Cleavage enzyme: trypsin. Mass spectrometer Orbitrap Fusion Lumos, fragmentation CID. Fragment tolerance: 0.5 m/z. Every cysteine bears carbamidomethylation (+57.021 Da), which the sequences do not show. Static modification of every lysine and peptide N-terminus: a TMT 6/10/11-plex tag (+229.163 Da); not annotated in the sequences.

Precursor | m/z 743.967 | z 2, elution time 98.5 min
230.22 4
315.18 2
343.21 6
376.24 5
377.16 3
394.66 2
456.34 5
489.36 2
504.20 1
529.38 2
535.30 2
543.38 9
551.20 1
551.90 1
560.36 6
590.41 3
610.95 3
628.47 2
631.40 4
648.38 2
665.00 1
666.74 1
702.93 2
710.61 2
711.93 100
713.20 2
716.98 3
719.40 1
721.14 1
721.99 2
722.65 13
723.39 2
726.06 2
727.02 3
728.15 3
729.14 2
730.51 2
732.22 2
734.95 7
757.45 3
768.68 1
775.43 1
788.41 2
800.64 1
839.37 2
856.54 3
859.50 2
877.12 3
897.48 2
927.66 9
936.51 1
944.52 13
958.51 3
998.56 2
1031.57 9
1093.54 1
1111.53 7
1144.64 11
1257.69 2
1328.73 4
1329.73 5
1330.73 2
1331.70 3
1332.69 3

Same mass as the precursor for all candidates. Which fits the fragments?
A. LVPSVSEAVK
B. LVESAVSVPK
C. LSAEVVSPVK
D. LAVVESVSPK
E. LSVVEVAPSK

Option: E; peptide: LSVVEVAPSK.

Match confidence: 0.99
Peak identities:
- a1, 315.18
- b1, 343.21
- y1, 376.24
- y3-NH3, 543.38
- y3, 560.36
- y4, 631.40
- p-H2O++, 734.95
- b5, 757.45
- b6, 856.54
- b7, 927.66
- y7, 958.51
- b9, 1111.53
- y9, 1144.64